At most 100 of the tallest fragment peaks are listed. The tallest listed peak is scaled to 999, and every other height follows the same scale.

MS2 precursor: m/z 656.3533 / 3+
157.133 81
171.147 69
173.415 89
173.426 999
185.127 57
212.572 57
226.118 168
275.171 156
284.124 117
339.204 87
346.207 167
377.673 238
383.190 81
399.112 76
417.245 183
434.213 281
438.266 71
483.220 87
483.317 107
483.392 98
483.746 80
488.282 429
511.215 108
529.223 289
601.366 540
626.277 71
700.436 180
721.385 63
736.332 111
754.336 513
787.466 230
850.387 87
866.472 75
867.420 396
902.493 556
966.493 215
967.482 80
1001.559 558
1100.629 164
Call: QGDDLPQIVVDSVLAAAAGK
Posterior probability: 0.99
Mods: none
Molecular formula: C85H143N23O30
Theoretical neutral mass: 1966.0371 Da
Bonds covered: 13 of 19
Source protein: Coenzyme F420:L-glutamate ligase-like domain-containing protein (CLOSTASPAR_02676, C0D094)
Taxon: [Clostridium] asparagiforme
Order not fixed by the main ion series: Q1-L5, A18-K20
Fragment annotation: y3 275.171, y4 346.207, y5 417.245, y6 488.282, y7 601.366, y8 700.436, y9 787.466, y10 902.493, y11 1001.559, y12 1100.629, b5 529.223, b6 626.277, b7 754.336, b8 867.420, b9 966.493, b4-NH3 399.112, b5-H2O 511.215, b7-H2O 736.332, b8-NH3 850.387, int LA-CO 157.133, int LA 185.127, int PQ 226.118, int LPQ 339.204

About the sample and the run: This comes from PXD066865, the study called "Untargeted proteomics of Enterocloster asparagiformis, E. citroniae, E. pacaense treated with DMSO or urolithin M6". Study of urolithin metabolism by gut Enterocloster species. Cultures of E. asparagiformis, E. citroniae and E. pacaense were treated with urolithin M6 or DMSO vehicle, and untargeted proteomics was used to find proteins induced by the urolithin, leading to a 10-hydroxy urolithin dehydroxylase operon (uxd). Sample conditions: material: cell lysate; treatment: vehicle (DMSO); time: 4 h. The digestion used trypsin. Run on Orbitrap Fusion.